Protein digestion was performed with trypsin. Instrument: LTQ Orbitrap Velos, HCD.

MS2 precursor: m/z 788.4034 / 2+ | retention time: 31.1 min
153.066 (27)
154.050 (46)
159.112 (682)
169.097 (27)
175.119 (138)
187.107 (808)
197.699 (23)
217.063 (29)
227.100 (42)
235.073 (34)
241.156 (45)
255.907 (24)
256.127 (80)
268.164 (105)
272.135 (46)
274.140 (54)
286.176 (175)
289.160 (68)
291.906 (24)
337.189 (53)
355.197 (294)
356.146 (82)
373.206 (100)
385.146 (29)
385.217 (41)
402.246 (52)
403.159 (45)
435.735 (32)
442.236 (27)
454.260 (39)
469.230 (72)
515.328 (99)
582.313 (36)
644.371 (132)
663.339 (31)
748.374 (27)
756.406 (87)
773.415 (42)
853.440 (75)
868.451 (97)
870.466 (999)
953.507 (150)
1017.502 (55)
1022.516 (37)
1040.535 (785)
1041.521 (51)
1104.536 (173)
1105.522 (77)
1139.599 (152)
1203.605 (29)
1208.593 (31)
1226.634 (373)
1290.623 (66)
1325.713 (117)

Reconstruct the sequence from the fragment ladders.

The neutral mass calculated from the precursor m/z 788.4034 and charge 2+ is 1574.792 Da.

y ions: C-terminus first, starting mass water plus a proton (19.018):
y1 175.119: +156.101 = R
y2 289.160: +114.041 = N
y3 402.246: +113.086 = L/I
y4 515.328: +113.082 = L/I
y5 644.371: +129.043 = E
y6 773.415: +129.044 = E
y7 870.466: +97.051 = P
y8 1017.502: +147.036 = M(+15.99)
y9 1104.536: +87.034 = S
y10 1203.605: +99.069 = V
y11 1290.623: +87.018 = S
From the last y ion to the whole peptide (MH+): 285.18 = a gap of unknown composition

From the N-terminus, the b series, with one proton (1.007) as its origin:
b2 187.107: +186.100 = tentatively S + V, order unknown
b3 286.176: +99.069 = V
b4 373.206: +87.030 = S

The steps fix (186.100 Da)VSVSM(ox)PEELLNR, where a mass stands for residues that they leave open. I and L are not distinguished.

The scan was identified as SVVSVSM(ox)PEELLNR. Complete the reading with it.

186.100 = SV (calculated 186.100)
Its calculated mass is 1574.797 Da, and the precursor gives 1574.792.

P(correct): 99%
Explained peaks:
y7 870.466
b2 187.107
y9-64 1040.535
a2 159.112
y11-64 1226.634
b4-18 355.197
b3 286.176
y9 1104.536
y10-64 1139.599
y8-64 953.507
y1 175.119
y5 644.371
b3-18 268.164
b4 373.206
y4 515.328
p-64(2+) 756.406
internal PEE 356.146
internal SVS-18 256.127
y7-17 853.440
internal PEEL 469.230
y2 289.160
y11 1290.623
y8 1017.502
internal SVS 274.140
y3 402.246
y2-17 272.135
internal PE 227.100
y6 773.415
y3-17 385.217
b5-18 454.260
internal PEELL 582.313
internal SM(ox) 235.073
y7(2+) 435.735
internal SM(ox)-18 217.063
y10 1203.605
b2-18 169.097